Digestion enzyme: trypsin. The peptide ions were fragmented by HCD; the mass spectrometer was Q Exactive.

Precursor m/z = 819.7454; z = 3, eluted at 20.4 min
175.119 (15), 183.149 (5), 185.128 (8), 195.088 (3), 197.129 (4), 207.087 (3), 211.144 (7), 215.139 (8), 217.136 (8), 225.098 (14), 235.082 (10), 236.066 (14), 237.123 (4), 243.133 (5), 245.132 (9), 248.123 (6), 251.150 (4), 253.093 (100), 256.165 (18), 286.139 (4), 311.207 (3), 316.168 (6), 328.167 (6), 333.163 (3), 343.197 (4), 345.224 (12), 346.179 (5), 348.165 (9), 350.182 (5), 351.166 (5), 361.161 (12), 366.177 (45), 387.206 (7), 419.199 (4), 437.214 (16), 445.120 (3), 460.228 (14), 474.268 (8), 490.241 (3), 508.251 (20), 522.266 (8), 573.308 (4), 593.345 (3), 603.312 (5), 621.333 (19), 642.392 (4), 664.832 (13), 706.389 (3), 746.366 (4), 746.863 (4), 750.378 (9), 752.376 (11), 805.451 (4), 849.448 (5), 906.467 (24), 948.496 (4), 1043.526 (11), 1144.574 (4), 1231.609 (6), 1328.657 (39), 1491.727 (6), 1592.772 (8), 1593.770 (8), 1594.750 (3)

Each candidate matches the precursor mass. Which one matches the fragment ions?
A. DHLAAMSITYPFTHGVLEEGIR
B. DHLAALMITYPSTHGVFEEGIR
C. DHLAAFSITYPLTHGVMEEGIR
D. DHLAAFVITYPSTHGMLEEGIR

Answer: B (DHLAALMITYPSTHGVFEEGIR). The matched b and y ions number 8 for A, 22 for B, 9 for C and 9 for D.

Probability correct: 0.99
Labelled peaks:
175.119	y1
185.128	LA internal
195.088	HG internal
197.129	IT-H2O internal
215.139	IT internal
217.136	LM-CO internal
225.098	a2
235.082	b2-H2O
245.132	LM internal
251.150	HL internal
253.093	b2
256.165	LAA internal
286.139	PST internal
316.168	ALM internal
328.167	MIT-H2O internal
345.224	y3
346.179	MIT internal
348.165	b3-H2O
366.177	b3
387.206	AALM internal
419.199	b4-H2O
437.214	b4
474.268	y4
490.241	b5-H2O
508.251	b5
522.266	y9²⁺
603.312	y5
621.333	b6
664.832	y12²⁺
746.366	y13²⁺
746.863	y13²⁺ M+1
750.378	y6
752.376	b7
849.448	y7
906.467	y8
948.496	b9-H2O
1043.526	y9
1144.574	y10
1231.609	y11
1328.657	y12
1491.727	y13
1592.772	y14
1593.770	y14 M+1